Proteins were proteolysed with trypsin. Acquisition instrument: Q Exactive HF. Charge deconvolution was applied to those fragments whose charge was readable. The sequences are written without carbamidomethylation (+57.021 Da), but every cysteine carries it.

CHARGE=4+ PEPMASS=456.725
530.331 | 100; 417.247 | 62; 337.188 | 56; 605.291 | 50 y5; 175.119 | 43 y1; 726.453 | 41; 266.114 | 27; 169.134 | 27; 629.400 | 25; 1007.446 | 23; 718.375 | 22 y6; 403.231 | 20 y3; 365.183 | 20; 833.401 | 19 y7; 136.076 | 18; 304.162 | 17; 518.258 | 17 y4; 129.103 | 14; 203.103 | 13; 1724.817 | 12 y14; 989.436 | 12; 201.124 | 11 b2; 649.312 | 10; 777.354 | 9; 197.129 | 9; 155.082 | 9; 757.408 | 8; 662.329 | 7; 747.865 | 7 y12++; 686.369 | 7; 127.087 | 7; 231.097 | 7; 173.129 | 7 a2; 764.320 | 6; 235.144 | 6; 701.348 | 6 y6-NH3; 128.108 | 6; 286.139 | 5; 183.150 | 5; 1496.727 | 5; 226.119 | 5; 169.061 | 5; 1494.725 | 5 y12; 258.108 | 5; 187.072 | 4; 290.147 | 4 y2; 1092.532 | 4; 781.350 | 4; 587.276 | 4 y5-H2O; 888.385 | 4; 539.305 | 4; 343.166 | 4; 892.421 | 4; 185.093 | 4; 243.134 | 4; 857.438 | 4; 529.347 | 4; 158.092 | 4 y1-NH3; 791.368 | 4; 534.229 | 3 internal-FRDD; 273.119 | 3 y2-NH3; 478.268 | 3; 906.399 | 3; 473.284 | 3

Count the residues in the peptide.
Its length is 15 residues.

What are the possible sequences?
1. VTEFRDDKDLSDIDR - almost certain, 99%

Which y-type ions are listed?
y1, y2, y3, y4, y5, y6, y7, y12 and y14.

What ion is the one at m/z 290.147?
The signal at m/z 290.147 corresponds to y2, namely the last 2 residues (DR), charge 1+.

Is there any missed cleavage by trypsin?
The enzyme failed to cut after R5 and K8, giving a count of 2.